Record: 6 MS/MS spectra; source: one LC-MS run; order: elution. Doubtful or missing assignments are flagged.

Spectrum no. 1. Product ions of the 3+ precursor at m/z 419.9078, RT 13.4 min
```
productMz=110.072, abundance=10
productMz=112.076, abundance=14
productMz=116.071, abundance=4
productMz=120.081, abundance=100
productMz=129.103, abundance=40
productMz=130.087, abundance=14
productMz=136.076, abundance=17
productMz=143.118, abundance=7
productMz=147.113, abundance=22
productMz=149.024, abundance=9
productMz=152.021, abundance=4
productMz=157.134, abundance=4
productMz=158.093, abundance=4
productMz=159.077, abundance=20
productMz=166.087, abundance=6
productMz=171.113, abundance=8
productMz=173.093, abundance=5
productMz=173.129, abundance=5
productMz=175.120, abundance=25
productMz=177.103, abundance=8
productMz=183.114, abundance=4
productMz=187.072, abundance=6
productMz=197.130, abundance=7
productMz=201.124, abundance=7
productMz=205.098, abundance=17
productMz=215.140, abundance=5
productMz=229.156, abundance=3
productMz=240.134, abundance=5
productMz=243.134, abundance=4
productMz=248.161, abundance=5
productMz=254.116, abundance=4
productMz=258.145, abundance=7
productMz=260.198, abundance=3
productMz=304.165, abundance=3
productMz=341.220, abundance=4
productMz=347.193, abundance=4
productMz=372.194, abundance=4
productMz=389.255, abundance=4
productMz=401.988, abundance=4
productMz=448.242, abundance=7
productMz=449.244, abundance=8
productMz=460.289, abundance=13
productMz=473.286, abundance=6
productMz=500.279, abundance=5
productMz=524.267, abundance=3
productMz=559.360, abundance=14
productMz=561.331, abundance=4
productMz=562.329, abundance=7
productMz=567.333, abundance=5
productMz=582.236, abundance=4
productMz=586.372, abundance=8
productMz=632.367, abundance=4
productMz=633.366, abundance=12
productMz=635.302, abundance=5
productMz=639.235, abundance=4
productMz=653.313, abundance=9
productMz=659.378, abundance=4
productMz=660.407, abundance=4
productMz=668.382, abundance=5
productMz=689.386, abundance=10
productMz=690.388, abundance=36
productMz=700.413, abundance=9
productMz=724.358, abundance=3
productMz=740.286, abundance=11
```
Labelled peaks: y1 (147.113); y2 (260.198); y6 (659.378); b2 (258.145); b4 (500.279); y1-H2O (129.103); y1-NH3 (130.087); b2-H2O (240.134)
Candidates, best first: {"KEELVAEQALK": "35%", "KEELVAEQAIK": "35%"}
I/L variants: identical fragment masses.

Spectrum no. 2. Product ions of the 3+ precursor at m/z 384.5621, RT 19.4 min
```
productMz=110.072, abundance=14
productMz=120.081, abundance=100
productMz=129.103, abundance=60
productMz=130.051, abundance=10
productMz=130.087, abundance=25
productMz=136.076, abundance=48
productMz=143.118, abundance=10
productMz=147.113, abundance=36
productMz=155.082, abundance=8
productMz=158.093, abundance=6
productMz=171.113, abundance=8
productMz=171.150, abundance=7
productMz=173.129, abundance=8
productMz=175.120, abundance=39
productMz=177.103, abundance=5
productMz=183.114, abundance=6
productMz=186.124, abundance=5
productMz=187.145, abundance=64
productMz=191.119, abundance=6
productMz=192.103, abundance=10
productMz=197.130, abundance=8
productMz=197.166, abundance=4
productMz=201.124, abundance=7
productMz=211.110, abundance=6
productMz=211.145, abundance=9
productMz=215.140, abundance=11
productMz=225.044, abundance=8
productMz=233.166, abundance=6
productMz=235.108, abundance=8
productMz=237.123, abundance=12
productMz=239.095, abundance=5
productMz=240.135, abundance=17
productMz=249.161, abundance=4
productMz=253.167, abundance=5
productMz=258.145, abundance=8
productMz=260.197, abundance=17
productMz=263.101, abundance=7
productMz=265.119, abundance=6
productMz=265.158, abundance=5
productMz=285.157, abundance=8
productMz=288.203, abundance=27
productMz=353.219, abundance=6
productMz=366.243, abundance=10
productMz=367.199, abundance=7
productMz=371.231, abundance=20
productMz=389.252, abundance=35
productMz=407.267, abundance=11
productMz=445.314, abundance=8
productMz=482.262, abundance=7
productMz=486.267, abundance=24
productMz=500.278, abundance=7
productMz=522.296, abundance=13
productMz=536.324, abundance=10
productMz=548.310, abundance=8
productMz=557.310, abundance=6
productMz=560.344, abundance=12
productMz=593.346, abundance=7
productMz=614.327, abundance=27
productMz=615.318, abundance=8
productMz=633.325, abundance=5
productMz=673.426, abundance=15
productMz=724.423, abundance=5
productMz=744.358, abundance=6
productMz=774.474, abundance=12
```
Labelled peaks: y1 (147.113); y4 (445.314); y5 (560.344); y6 (673.426); y7 (774.474); b2 (215.140); y1-H2O (129.103); y1-NH3 (130.087); b2-H2O (197.130); a2 (187.145); Y immonium (136.076)
Candidates, best first: {"TIYTIDGLKK": "95%"}
Calculated mass: 1150.6598 Da; Protein match: Serine/threonine-protein kinase DCLK1 (DCLK1, O15075)
Likely co-fragmented peptide: IRTDAGFTLR (3+), giving y1 (175.120); y2 (288.203); y3 (389.252); b4 (486.267); y4 (536.324); b5 (557.310); y5 (593.346); b6 (614.327)

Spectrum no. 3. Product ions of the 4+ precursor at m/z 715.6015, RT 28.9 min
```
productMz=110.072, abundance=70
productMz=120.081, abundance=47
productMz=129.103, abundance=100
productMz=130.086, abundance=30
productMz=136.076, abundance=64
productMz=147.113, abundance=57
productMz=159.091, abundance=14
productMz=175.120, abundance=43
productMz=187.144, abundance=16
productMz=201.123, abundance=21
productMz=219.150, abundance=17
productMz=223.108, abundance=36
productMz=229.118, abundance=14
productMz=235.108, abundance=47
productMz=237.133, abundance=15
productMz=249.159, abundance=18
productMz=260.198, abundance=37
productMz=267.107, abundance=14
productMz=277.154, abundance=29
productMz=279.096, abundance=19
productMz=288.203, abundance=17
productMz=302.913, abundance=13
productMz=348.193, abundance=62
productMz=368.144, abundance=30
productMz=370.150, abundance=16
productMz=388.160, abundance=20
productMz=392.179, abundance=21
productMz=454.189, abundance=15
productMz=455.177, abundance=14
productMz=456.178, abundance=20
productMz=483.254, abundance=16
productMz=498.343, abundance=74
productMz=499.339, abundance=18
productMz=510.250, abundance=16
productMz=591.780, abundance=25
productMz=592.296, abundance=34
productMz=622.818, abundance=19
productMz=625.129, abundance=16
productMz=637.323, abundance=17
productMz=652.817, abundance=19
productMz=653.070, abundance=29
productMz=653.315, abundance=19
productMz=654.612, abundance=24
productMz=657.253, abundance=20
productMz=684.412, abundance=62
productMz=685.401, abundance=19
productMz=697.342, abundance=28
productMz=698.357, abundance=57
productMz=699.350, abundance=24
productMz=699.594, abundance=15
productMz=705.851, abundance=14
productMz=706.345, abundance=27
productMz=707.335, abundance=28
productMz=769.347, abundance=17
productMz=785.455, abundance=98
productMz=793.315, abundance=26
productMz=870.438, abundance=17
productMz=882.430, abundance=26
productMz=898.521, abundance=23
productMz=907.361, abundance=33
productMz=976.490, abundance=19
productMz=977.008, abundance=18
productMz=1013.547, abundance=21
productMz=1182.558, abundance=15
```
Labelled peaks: y1 (175.120); y2 (288.203); y4 (498.343); y6 (684.412); y7 (785.455); y8 (898.521); y9 (1013.547); b3 (388.160); b6 (793.315); b7 (907.361); b7^2 (454.189); y15-H2O^2 (870.438); b3-H2O (370.150); a2 (223.108); precursor-CH4SO^4 (699.350); H immonium (110.072); F immonium (120.081); Y immonium (136.076)
Candidates, best first: {"SYHEEFNPPKEPM(+15.99)KDDITGEPLIR as its M+1 isotope": "90%"}
Calculated mass: 2857.3593 Da

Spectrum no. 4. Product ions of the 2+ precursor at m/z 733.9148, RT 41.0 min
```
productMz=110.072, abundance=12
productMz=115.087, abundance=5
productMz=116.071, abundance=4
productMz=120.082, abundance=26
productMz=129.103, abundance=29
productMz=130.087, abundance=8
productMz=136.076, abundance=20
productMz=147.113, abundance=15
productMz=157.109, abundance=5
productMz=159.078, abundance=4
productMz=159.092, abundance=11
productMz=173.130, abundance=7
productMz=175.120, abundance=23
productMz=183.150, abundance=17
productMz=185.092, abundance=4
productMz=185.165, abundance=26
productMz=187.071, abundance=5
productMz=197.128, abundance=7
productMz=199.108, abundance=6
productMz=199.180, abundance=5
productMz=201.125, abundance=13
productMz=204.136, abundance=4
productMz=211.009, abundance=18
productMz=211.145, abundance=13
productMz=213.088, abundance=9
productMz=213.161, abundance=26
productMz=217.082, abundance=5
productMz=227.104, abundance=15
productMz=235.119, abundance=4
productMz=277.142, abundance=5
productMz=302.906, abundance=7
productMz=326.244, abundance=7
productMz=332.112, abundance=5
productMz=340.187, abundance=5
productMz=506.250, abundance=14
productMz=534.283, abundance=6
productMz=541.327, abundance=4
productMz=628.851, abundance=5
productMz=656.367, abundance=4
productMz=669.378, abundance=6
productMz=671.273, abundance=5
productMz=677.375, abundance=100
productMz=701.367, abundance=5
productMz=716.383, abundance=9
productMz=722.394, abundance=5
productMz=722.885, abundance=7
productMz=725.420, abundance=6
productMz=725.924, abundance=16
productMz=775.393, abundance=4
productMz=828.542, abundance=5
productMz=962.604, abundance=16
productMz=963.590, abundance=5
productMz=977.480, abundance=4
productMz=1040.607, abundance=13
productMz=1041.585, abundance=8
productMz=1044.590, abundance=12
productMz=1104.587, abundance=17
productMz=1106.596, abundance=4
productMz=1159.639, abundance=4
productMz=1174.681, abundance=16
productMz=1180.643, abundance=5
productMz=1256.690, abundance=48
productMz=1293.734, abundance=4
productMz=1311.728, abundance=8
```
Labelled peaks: y1 (175.120); y8 (828.542); y11 (1159.639); y12 (1256.690); y12^2 (628.851); y13^2 (677.375); b2 (211.145); y1-H2O (157.109); a2 (183.150); internal-LVL (326.244); internal-DSE (332.112)
Candidates, best first: {"IPPDSEATLVLVGR": "75%"}

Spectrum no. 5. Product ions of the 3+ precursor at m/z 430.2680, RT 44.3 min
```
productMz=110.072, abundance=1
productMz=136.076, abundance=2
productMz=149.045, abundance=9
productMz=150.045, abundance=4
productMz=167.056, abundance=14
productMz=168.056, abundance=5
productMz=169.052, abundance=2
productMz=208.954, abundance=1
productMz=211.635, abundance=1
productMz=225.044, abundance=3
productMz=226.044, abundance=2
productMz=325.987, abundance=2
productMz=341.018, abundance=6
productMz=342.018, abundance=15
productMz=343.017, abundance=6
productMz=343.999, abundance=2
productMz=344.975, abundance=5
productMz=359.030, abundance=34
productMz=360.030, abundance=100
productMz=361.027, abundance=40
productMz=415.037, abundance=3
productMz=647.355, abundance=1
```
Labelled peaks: none made
Candidates, best first: no peptide assigned

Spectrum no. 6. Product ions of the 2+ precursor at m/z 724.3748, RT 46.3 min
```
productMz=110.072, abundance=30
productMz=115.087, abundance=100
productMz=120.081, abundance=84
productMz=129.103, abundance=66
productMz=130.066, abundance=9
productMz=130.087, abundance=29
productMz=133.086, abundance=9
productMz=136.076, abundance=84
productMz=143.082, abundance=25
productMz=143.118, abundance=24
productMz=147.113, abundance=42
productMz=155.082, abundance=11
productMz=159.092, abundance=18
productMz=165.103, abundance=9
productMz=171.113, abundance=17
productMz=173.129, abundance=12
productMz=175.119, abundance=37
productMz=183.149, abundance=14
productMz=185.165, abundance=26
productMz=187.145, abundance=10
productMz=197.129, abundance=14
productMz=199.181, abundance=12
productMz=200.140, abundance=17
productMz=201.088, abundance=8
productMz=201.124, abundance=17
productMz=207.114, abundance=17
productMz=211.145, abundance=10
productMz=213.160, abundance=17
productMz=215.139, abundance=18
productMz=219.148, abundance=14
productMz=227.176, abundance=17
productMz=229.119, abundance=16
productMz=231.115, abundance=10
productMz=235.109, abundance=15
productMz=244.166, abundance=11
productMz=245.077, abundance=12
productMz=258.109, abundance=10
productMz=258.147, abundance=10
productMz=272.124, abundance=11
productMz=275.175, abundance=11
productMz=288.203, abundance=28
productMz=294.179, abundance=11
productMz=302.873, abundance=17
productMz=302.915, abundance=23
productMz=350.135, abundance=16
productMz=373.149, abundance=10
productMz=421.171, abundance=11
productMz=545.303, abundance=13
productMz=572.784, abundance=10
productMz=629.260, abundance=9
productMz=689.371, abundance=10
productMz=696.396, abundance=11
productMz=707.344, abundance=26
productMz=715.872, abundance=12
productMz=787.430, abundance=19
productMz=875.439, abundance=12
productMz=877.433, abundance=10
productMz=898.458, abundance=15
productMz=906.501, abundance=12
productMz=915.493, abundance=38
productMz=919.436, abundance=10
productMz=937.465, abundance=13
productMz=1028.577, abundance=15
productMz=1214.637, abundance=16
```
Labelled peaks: none made
Candidates, best first: no confident match
Part of the spectrum fits: YADALQEIIQER (2+), giving y1 (175.119); b2 (235.109); b3 (350.135); b4 (421.171); y4 (545.303); y6 (787.430); y7 (915.493); y8 (1028.577); y10 (1214.637)

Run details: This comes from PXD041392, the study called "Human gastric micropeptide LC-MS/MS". This sample is of Homo sapiens origin. Proteins were subjected to digestion with trypsin. The peptide ions were fragmented by HCD; the mass spectrometer was Orbitrap Fusion Lumos.